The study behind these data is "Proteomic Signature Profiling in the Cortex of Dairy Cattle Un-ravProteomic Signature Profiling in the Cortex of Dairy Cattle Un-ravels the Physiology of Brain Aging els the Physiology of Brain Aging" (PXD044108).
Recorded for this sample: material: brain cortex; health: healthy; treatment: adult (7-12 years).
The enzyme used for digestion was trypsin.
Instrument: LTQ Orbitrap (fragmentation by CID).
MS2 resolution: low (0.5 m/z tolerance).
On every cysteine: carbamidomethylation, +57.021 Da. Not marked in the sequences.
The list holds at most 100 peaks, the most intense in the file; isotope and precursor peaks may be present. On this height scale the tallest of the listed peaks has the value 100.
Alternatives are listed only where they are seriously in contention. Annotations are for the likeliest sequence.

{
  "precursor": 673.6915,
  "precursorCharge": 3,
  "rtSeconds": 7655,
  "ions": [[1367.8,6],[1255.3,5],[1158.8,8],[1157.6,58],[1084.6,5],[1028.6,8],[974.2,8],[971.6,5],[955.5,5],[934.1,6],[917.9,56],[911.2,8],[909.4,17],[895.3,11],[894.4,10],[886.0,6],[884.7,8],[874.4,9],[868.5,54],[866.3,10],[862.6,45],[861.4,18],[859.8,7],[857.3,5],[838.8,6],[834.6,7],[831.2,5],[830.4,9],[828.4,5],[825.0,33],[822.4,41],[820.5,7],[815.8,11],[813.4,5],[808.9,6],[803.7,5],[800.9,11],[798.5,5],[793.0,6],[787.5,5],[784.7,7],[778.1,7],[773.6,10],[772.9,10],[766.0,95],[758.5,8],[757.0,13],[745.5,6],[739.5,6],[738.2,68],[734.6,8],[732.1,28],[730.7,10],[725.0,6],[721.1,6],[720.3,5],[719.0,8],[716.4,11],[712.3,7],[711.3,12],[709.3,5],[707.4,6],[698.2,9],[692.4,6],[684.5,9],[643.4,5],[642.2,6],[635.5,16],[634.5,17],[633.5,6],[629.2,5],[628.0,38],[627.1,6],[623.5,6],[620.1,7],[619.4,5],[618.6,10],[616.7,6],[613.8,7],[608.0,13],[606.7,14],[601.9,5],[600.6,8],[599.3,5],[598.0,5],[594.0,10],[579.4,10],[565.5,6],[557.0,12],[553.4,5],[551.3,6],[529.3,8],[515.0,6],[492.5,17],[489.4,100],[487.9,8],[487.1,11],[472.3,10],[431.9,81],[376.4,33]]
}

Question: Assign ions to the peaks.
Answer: {"376.4": "y(3)", "489.4": "y(4)", "862.6": "y(7)", "431.9": "y(7)(2+)", "732.1": "y(12)(2+)", "825.0": "y(13)(2+)", "868.5": "y(14)(2+)", "917.9": "y(15)(2+)", "798.5": "b(7)", "1028.6": "b(9)", "515.0": "b(9)(2+)", "1157.6": "b(10)", "628.0": "b(11)(2+)", "1367.8": "b(12)", "684.5": "b(12)(2+)", "766.0": "b(13)(2+)", "822.4": "b(14)(2+)", "866.3": "b(15)(2+)", "472.3": "y(4)-17", "757.0": "b(13)-18(2+)", "579.4": "b(10)(2+) or y(14)(3+)", "1158.8": "b(10) 13C"}

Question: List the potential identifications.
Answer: LAVSWLKDDEPLYISNR
Confidence: 99%

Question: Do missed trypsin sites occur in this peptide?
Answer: The missed-cleavage count is 1, with no cut after K7.

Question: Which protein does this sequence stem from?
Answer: Neurofascin (NFASC, A0A3Q1MFX0), residues 648 to 664.

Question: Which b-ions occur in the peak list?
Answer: b7, b9, b10, b11, b12, b13, b14 and b15.

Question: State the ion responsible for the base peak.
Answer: m/z 489.4 is labelled y(4), which refers to the last 4 residues (ISNR), charge 1+.